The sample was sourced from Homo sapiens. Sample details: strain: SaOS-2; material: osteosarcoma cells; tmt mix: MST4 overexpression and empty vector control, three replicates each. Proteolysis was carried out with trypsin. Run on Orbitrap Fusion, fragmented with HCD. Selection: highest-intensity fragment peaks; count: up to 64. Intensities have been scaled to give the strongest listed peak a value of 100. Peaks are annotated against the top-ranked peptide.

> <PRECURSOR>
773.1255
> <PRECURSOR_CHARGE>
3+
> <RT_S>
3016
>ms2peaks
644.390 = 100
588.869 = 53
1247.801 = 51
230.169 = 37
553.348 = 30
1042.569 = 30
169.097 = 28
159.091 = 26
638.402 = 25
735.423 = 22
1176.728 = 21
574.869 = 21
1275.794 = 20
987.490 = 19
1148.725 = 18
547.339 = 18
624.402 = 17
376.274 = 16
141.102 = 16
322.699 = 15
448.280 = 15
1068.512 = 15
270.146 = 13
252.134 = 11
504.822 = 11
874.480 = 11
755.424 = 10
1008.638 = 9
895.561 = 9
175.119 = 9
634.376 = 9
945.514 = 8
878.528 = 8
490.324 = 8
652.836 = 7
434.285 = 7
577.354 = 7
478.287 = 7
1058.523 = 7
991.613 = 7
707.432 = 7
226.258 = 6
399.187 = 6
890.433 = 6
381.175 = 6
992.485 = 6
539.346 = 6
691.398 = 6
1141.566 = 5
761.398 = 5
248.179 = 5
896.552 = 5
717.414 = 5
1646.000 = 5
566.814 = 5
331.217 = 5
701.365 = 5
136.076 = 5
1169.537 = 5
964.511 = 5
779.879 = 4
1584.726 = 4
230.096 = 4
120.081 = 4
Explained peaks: y1 = 376.274 | y3 = 547.339 | y4 = 644.390 | y4(2+) = 322.699 | y6 = 874.480 | y7 = 945.514 | y8 = 1042.569 | b6 = 895.561 | b6(2+) = 448.280 | b7 = 1008.638 | b7(2+) = 504.822 | b8(2+) = 553.348 | b9 = 1176.728 | b9(2+) = 588.869 | b10 = 1275.794 | b10(2+) = 638.402 | y5-H2O = 755.424 | b3-NH3 = 539.346 | b6-NH3 = 878.528 | b7-NH3 = 991.613 | a9 = 1148.725 | a10 = 1247.801 | int PA-CO = 141.102 | int PA = 169.097 | int PAT-H2O = 252.134 | int PAT = 270.146 | int PATE = 399.187 | tag ion = 230.169
Peptide: [+229.1629]-GLRPLELPAVPATEPGNK[+229.1629]
Assignment confidence: confident
PTMs: a TMT 6/10/11-plex tag on the N-terminus and a TMT 6/10/11-plex tag on K18
Formula: C99[13C]8H179N25[15N]2O29
Precursor mass error: -1.1 ppm
Intensity explained: 67%
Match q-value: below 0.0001
Protein: Spindlin interactor and repressor of chromatin-binding protein (SPINDOC, Q9BUA3)
Taxon: Homo sapiens
Neutral mass: 2316.355 Da
Order not fixed by the main ion series: G1-E6, T13-E14, G16-N17